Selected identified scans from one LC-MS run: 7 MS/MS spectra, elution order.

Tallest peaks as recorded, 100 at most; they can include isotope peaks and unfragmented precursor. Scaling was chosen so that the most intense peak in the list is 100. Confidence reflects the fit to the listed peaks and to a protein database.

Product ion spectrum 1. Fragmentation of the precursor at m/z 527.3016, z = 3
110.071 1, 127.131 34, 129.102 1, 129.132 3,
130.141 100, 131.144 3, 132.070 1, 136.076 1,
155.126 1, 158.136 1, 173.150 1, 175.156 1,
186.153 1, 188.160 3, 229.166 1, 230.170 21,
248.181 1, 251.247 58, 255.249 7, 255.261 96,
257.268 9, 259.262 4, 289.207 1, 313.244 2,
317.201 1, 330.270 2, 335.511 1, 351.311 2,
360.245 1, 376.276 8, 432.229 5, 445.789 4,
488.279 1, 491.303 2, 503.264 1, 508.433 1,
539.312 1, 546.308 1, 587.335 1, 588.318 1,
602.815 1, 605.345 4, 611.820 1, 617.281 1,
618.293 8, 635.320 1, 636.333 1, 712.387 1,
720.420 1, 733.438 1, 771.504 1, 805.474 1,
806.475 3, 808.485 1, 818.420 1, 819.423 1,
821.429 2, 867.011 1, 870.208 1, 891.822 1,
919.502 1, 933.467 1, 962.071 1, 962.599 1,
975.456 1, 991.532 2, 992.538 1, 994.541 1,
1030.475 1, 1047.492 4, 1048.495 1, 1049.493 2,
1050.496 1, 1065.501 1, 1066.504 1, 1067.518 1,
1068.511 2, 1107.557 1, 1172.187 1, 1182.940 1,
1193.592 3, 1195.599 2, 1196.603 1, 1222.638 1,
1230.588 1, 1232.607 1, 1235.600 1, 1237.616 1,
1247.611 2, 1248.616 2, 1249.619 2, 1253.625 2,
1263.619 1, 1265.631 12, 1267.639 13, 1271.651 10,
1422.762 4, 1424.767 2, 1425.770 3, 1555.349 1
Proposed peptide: [+229.1629]-SDADK[+229.1629]NDK[+229.1629]
Probability: 90%
Order not fixed by the main ion series: none
Identified fragments:
376.276	y1
491.303	y2
605.345	y3
962.599	y4
317.201	b1
432.229	b2
503.264	b3
618.293	b4
488.279	b5^2
602.815	b7^2
587.335	y3-H2O
588.318	y3-NH3
289.207	a1
230.170	intact tag
127.131	tag reporter
129.132	tag reporter
130.141	tag reporter
131.144	tag reporter

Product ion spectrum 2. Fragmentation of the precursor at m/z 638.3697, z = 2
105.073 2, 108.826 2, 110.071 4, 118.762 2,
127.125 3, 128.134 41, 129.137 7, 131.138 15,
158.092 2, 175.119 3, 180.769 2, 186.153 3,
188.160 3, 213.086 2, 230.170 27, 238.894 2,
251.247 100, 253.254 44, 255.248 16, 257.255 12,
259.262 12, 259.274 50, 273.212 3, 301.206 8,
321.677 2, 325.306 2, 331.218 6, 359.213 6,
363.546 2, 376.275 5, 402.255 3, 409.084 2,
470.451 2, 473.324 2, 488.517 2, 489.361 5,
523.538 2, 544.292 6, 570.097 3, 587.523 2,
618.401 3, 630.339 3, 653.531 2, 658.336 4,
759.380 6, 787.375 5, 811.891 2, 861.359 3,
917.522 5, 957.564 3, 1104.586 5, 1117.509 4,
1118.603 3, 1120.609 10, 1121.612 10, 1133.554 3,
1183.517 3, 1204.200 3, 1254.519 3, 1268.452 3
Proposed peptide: [+229.1629]-EANNELK[+229.1629]
Probability: 90%
Order not fixed by the main ion series: A2-N3
Identified fragments:
376.275	y1
489.361	y2
618.401	y3
917.522	y6
359.213	b1
544.292	b3
658.336	b4
787.375	b5
331.218	a1
402.255	a2
630.339	a4
759.380	a5
230.170	intact tag
127.125	tag reporter
128.134	tag reporter
129.137	tag reporter
131.138	tag reporter

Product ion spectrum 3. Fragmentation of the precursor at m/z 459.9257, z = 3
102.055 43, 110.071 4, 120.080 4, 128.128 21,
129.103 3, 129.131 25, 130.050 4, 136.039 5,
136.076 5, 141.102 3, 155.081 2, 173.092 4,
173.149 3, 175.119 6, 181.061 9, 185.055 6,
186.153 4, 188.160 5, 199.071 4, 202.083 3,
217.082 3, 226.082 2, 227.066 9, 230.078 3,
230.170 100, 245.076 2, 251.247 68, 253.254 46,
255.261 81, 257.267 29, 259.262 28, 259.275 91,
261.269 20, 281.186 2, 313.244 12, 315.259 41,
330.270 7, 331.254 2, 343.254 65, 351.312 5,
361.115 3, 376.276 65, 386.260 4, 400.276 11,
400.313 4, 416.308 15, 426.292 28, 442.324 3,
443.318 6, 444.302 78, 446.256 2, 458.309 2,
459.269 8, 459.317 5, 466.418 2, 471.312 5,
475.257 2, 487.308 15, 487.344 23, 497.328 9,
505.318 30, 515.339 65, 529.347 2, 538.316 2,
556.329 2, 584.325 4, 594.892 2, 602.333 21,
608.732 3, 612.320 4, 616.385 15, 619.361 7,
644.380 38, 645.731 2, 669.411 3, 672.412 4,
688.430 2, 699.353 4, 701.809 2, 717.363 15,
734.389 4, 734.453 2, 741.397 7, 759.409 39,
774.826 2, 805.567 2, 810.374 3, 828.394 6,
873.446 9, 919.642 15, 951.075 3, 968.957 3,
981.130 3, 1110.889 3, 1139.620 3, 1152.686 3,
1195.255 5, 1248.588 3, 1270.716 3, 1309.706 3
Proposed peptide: [+229.1629]-ITAEDNEK[+229.1629]
Probability: 99%
Order not fixed by the main ion series: none
Identified fragments:
376.276	y1
505.318	y2
619.361	y3
734.389	y4
343.254	b1
444.302	b2
515.339	b3
644.380	b4
759.409	b5
873.446	b6
487.308	y2-H2O
602.333	y3-NH3
717.363	y4-NH3
426.292	b2-H2O
497.328	b3-H2O
741.397	b5-H2O
315.259	a1
416.308	a2
487.344	a3
616.385	a4
155.081	internal-TA-H2O
173.092	internal-TA
202.083	internal-DN-CO
217.082	internal-ED-CO
227.066	internal-ED-H2O
230.078	internal-DN
245.076	internal-ED
102.055	E immonium
230.170	intact tag
128.128	tag reporter
129.131	tag reporter

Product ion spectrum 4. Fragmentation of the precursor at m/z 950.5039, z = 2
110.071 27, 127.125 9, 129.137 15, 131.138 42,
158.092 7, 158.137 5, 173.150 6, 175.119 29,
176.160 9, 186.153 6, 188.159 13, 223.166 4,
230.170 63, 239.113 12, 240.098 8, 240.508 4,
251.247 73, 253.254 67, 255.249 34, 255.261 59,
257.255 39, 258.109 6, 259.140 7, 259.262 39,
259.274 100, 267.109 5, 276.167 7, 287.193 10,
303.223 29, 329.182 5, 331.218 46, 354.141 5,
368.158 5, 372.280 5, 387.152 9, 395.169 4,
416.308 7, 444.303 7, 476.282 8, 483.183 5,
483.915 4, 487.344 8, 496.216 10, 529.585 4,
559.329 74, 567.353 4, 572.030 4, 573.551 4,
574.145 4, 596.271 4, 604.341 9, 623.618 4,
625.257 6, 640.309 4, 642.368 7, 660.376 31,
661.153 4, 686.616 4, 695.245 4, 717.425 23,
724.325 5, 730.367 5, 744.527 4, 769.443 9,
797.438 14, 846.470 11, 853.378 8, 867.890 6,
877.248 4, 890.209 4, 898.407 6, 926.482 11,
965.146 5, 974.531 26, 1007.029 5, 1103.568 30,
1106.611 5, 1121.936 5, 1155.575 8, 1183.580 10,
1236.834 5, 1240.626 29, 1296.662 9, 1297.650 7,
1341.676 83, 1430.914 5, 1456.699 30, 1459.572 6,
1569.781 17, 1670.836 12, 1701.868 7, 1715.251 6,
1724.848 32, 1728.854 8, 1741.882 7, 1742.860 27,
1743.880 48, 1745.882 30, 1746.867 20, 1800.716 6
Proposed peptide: [+229.1629]-TIDTHEQEIQSLTR
Probability: 99%
Order not fixed by the main ion series: S11-L12
Identified fragments:
175.119	y1
276.167	y2
476.282	y4
604.341	y5
717.425	y6
846.470	y7
974.531	y8
1103.568	y9
1240.626	y10
1341.676	y11
1456.699	y12
1569.781	y13
331.218	b1
444.303	b2
559.329	b3
660.376	b4
797.438	b5
926.482	b6
1183.580	b8
1296.662	b9
158.092	y1-NH3
259.140	y2-NH3
642.368	b4-H2O
303.223	a1
416.308	a2
769.443	a5
329.182	internal-IQS
354.141	internal-DTH
368.158	internal-THE
387.152	internal-EQE
395.169	internal-HEQ
483.183	internal-DTHE
496.216	internal-THEQ
110.071	H immonium
230.170	intact tag
127.125	tag reporter
129.137	tag reporter
131.138	tag reporter

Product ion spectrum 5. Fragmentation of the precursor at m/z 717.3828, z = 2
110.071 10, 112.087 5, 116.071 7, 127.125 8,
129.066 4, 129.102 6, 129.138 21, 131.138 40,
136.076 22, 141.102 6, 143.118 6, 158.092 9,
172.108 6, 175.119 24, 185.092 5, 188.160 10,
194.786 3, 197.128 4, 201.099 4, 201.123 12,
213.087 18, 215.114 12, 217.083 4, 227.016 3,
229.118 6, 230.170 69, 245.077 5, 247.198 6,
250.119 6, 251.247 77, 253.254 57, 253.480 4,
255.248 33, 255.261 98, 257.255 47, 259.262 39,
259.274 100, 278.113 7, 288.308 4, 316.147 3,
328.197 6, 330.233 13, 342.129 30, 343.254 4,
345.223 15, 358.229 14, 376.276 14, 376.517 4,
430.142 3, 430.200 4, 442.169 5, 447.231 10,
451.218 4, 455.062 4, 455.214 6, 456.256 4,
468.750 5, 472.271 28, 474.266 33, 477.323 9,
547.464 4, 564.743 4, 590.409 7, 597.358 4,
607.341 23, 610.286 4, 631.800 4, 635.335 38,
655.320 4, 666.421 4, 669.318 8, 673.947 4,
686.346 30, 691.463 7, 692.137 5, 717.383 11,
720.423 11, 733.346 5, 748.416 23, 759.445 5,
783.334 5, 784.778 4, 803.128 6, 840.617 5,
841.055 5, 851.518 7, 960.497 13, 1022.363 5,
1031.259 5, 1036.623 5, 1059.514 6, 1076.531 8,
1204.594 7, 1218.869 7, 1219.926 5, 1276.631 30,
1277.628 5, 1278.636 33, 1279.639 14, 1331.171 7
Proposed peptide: [+229.1629]-QNYIPDELGR
Probability: 99%
Order not fixed by the main ion series: P5-D6, L8-G9
Identified fragments:
175.119	y1
345.223	y3
474.266	y4
686.346	y6
1076.531	y9
358.229	b1
472.271	b2
635.335	b3
748.416	b4
960.497	b6
158.092	y1-NH3
215.114	y2-NH3
328.197	y3-NH3
456.256	y4-H2O
669.318	y6-NH3
1059.514	y9-NH3
330.233	a1
607.341	a3
720.423	a4
717.383	prec^2
342.129	internal-PDE
455.214	internal-IPDE
112.087	R-NH3 immonium
136.076	Y immonium
230.170	intact tag
127.125	tag reporter
129.138	tag reporter
131.138	tag reporter

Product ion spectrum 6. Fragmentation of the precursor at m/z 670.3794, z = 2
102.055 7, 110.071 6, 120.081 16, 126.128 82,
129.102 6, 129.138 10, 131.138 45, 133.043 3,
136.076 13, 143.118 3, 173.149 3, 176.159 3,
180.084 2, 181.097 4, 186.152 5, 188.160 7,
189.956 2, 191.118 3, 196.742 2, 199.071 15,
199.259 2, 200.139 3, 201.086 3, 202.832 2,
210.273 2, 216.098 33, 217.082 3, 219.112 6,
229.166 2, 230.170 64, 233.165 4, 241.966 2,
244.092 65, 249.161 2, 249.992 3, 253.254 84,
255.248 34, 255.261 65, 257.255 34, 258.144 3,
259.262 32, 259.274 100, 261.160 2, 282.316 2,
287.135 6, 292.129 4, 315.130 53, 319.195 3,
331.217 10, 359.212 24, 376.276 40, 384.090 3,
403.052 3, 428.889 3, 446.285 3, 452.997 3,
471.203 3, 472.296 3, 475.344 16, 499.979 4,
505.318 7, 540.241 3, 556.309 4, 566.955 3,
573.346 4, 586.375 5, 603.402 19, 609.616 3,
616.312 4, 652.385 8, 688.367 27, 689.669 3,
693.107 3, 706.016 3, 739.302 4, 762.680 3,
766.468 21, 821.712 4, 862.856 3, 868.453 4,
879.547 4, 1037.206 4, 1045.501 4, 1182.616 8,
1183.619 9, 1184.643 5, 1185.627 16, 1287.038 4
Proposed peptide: [+229.1629]-EITDFEK[+229.1629]
Probability: 90%
Order not fixed by the main ion series: none
Identified fragments:
376.276	y1
505.318	y2
652.385	y3
868.453	y5
359.212	b1
472.296	b2
573.346	b3
688.367	b4
331.217	a1
102.055	E immonium
120.081	F immonium
230.170	intact tag
126.128	tag reporter
129.138	tag reporter
131.138	tag reporter

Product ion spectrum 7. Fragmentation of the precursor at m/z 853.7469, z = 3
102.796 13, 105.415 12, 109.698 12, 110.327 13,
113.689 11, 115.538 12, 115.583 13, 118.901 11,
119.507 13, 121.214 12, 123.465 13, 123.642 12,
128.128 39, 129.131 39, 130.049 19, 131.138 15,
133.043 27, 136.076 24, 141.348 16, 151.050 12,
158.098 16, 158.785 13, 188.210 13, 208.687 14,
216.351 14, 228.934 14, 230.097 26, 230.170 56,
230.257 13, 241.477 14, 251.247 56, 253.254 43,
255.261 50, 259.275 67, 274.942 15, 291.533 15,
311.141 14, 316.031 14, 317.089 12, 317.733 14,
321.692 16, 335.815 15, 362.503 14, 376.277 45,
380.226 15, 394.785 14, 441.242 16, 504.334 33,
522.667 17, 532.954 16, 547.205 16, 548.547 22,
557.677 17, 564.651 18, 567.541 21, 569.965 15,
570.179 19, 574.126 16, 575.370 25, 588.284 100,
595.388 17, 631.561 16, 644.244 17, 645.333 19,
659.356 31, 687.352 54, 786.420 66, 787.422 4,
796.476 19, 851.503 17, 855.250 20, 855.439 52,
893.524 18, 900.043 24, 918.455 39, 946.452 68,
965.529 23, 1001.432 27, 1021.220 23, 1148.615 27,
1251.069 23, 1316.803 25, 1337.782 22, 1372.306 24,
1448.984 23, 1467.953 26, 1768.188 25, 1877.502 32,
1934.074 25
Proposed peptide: [+229.1629]-DNEVVC[+57.0215]VPC[+57.0215]YEDQFAQK[+229.1629]
Probability: 99%
Order not fixed by the main ion series: D1-E3, V7-E11, D12-F14
Identified fragments:
376.277	y1
504.334	y2
575.370	y3
965.529	y6
588.284	b3
687.352	b4
786.420	b5
946.452	b6
659.356	a4
918.455	a6
133.043	C(cam) immonium
136.076	Y immonium
230.170	intact tag
128.128	tag reporter
129.131	tag reporter
131.138	tag reporter
787.422	b5 isotope

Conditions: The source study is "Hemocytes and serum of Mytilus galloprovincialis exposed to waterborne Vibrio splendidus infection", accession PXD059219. Organism(s): Mytilus galloprovincialis. Sample conditions: run type: fraction series; material: hemocytes; tmt mix: 5 control and 5 Vibrio splendidus infected pools; fraction: high pH fraction 3. Digestion: trypsin. Instrument for these spectra: LTQ Orbitrap Elite.